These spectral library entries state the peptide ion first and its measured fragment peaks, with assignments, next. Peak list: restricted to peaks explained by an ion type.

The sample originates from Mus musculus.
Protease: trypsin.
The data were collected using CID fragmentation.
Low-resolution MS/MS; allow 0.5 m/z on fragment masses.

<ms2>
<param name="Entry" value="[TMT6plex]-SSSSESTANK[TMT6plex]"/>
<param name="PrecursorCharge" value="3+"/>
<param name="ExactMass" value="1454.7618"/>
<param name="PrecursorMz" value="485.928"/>
<m_z>490.17 439.28 479.87 376.16 448.15 577.99 375.13</m_z>
<int>100 78 74 50 29 10 8</int>
<label>"y2" "b7-H2O 2+" "precursor-H2O 3+" "y1" "b7 2+" "b4" "y5 2+"</label>
</ms2>
Estimated probability: 0.99

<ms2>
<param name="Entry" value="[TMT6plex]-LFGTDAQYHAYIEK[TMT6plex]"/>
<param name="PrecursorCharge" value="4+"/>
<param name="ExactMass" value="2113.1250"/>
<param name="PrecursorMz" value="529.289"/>
<m_z>749.06 505.24 376.21 740.02 523.26 490.18 805.79 640.88 309.74 576.67 796.27 667.48 377.21 253.26 451.33 676.18 472.74 506.30 618.20 734.10 481.83</m_z>
<int>100 44 39 37 37 26 24 19 15 12 11 9 7 7 7 6 5 5 5 4 4</int>
<label>"b11 2+" "y2" "y1" "b11-H2O 2+" "y11 3+" "b2" "b12 2+" "y8 2+" "y3 2+" "y7 2+" "b12-H2O 2+" "b10 2+ or y9-H2O 2+" "y1 isotope" "y2 2+" "y9 3+" "y9 2+" "b7-H2O 2+" "y2 isotope" "y3" "y10 2+" "b7 2+"</label>
</ms2>
Estimated probability: 0.99

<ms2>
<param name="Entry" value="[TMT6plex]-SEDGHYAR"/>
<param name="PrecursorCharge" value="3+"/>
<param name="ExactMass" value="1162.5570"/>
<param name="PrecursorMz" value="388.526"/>
<m_z>302.31 382.61 561.31 409.19 378.26 273.79 618.25 359.80 446.15 459.53 246.18 410.25 317.18</m_z>
<int>100 65 57 47 25 18 16 15 10 10 9 6 3</int>
<label>"y5 2+" "precursor-H2O 3+" "b3" "y3" "b5 2+" "y4 2+" "b4" "y6 2+" "b2" "b6 2+" "y2" "y3 isotope" "b1"</label>
</ms2>
Estimated probability: 0.99

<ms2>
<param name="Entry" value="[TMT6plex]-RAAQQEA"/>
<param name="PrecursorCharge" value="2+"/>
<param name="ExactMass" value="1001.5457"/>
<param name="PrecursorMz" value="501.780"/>
<m_z>457.33 493.19 392.85 639.33 328.92 511.29 767.28 656.31 201.17 440.21 784.25 386.31 458.52 768.38 347.08</m_z>
<int>100 45 22 12 12 12 8 6 5 5 5 4 3 2 2</int>
<label>"b2" "precursor-H2O 2+" "b5 2+" "b4-NH3" "b4 2+ or y3-H2O" "b3-NH3" "b5-NH3" "b4" "y2-H2O" "b2-NH3" "b5" "b1" "b2 isotope" "b5-NH3 isotope" "y3"</label>
</ms2>
Estimated probability: 0.95